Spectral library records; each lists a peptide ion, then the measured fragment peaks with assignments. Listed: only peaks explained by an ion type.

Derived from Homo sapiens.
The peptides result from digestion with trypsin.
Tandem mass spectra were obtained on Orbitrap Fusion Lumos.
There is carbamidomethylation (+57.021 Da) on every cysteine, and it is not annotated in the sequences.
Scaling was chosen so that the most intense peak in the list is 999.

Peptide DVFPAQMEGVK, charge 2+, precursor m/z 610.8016
120.081 640 [Imm-F]; 129.102 78 [y1-H2O]; 130.086 78 [y1-NH3]; 141.102 52 [int(PA-CO)]; 147.113 164 [y1]; 169.097 65 [int(PA)]
187.108 578 [a2]; 215.103 332 [b2]; 297.156 82 [int(PAQ)]; 303.203 53 [y3]; 430.221 527 [y8 2+]; 432.248 55 [y4]
503.756 191 [y9 2+]; 557.242 44 [int(PAQME)]; 563.287 87 [y5]; 614.262 44 [int(PAQMEG)]; 691.345 124 [y6]; 762.381 234 [y7]
859.434 999 [y8]; 1006.501 208 [y9]
Estimated confidence: near certain

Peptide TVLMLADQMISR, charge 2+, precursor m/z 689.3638
173.128 835 [a2]; 175.118 105 [y1]; 201.123 800 [b2]; 217.137 323 [int(LM-CO)]; 245.131 223 [int(LM)]; 262.150 112 [y2]
296.198 50 [b3-H2O]; 314.207 544 [b3]; 375.235 75 [y3]; 427.235 53 [b4-H2O]; 445.249 67 [b4]; 506.278 80 [y4]
634.334 421 [y5]; 749.361 407 [y6]; 820.399 999 [y7]; 933.482 967 [y8]; 1064.523 725 [y9]; 1177.606 622 [y10]
Estimated confidence: near certain

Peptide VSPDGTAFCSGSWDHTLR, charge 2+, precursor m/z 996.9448
159.112 49 [a2]; 175.118 130 [y1]; 185.091 43 [int(SP)]; 187.107 74 [b2]; 213.086 167 [int(PD)]; 270.108 199 [int(PDG)]
288.203 120 [y2]; 371.156 173 [int(PDGT)]; 389.251 155 [y3]; 442.191 128 [int(PDGTA)]; 526.310 718 [y4]; 539.244 44 [b6-H2O]
589.258 118 [int(PDGTAF)]; 609.772 76 [y10 2+]; 610.279 102 [b7-H2O]; 641.335 140 [y5]; 683.304 69 [y11 2+]; 769.347 41 [y13 2+]
788.856 53 [y14-H2O 2+]; 797.855 292 [y14 2+]; 827.415 167 [y6]; 855.377 92 [y15 2+]; 894.889 268 [y16-H2O 2+]; 903.895 903 [y16 2+]
914.449 165 [y7]; 938.409 53 [y17-H2O 2+]; 947.413 239 [y17 2+]; 971.467 421 [y8]; 988.440 56 [precursor-NH3 2+]; 1040.488 54 [y9-H2O]
1058.500 665 [y9]; 1200.514 77 [y10-H2O]; 1201.509 146 [y10-NH3]; 1218.529 999 [y10]; 1347.580 56 [y11-H2O]; 1348.562 79 [y11-NH3]
1365.598 945 [y11]; 1436.638 569 [y12]; 1537.679 128 [y13]; 1594.702 206 [y14]; 1709.746 142 [y15]
Estimated confidence: near certain

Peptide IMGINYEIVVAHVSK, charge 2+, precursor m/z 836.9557
147.113 541 [y1]; 217.136 911 [a2]; 245.132 650 [b2]; 302.153 999 [b3]; 308.169 434 [int(VAH)]; 470.270 455 [y4]
852.528 444 [y8]; 981.567 640 [y9]; 1144.641 480 [y10]; 1145.640 569 [y10 M+1]; 1258.669 723 [y11]; 1428.793 544 [y13]
Estimated confidence: near certain

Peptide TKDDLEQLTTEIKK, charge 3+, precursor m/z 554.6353
147.113 142 [y1]; 212.139 51 [b2-H2O]; 215.139 69 [int(LT)]; 230.150 133 [b2]; 231.062 59 [int(DD)]; 231.098 77 [int(TE)]
240.098 62 [int(EQ-H2O)]; 242.187 102 [int(IK)]; 243.135 58 [int(LE)]; 257.197 61 [y2-H2O]; 258.109 58 [int(EQ)]; 275.208 299 [y2]
309.696 48 [y5 2+]; 314.135 91 [int(TTE-H2O)]; 332.147 129 [int(TTE)]; 344.147 98 [int(DDL)]; 345.179 50 [b3]; 351.671 88 [b6 2+]
360.221 68 [y6 2+]; 388.294 193 [y3]; 415.700 111 [b7 2+]; 445.230 105 [int(LTTE)]; 460.205 159 [b4]; 471.788 92 [y8-H2O 2+]
472.281 115 [y8-NH3 2+]; 473.191 76 [int(DDLE)]; 517.336 123 [y4]; 536.312 48 [y9-H2O 2+]; 548.968 83 [precursor-NH3 3+]; 549.303 91 [precursor-NH3 3+ M+1]
573.292 268 [b5]; 618.386 456 [y5]; 684.325 121 [b6-H2O]; 701.423 60 [y6-H2O]; 702.334 334 [b6]; 716.888 91 [y12 2+]
717.383 128 [y12 2+ M+1]; 719.434 999 [y6]; 812.388 86 [b7-H2O]; 830.395 464 [b7]; 832.519 455 [y7]; 960.579 169 [y8]
1089.625 65 [y9]
Estimated confidence: near certain

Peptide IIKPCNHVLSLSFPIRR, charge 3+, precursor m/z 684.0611
175.118 105 [y1]; 199.180 227 [a2]; 201.123 19 [int(LS)]; 227.175 56 [b2]; 242.186 46 [int(IK)]; 258.091 20 [int(PC)]
509.192 27 [int(PCNH)]; 524.324 16 [y4-NH3]; 541.358 31 [y4]; 565.975 132 [y14 3+]; 608.259 27 [int(PCNHV)]; 608.674 144 [y15 3+]
609.008 198 [y15 3+ M+1]; 662.893 31 [y11 2+]; 711.414 16 [y12-NH3 2+]; 719.921 49 [y12 2+]; 721.348 26 [int(PCNHVL)]; 791.415 17 [y13-NH3 2+]
799.934 53 [y13 2+]; 800.435 81 [y13 2+ M+1]; 839.455 48 [y14-H2O 2+]; 839.948 123 [y14-NH3 2+]; 848.458 999 [y14 2+]; 903.992 46 [y15-NH3 2+]
912.506 235 [y15 2+]; 958.548 38 [y8-NH3]; 969.047 18 [y16 2+]; 975.559 21 [y8]; 1071.625 39 [y9-NH3]; 1088.668 29 [y9]
1170.685 22 [y10-NH3]
Estimated confidence: near certain